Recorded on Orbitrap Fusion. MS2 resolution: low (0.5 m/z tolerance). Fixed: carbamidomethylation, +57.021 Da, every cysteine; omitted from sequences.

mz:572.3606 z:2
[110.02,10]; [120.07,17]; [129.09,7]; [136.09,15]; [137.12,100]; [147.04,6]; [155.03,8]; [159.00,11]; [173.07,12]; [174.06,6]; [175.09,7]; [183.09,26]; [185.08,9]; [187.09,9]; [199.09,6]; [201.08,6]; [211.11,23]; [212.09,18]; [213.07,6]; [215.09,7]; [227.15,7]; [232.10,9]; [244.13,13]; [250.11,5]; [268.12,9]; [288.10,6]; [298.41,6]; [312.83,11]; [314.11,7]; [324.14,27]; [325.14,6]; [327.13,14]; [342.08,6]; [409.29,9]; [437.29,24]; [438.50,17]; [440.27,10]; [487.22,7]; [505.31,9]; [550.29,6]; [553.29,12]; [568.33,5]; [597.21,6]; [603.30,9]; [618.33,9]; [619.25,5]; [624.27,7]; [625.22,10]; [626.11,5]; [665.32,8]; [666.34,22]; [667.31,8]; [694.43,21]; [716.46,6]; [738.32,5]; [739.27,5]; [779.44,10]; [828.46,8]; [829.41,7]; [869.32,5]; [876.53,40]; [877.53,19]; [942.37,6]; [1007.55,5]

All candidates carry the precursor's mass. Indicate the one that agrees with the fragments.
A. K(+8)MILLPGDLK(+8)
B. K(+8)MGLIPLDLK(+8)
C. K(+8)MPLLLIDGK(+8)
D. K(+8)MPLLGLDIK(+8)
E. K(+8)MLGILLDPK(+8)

Option C.

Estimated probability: 0.99
Peak labels: 137.12: y1-H2O | 155.03: y1 | 212.09: y2 | 250.11: b2-H2O | 268.12: b2 | 327.13: y3 | 409.29: b7++ | 440.27: y4 | 553.29: y5 | 666.34: y6 | 667.31: y6 M+1 | 779.44: y7 | 876.53: y8 | 877.53: y8 M+1 | 1007.55: y9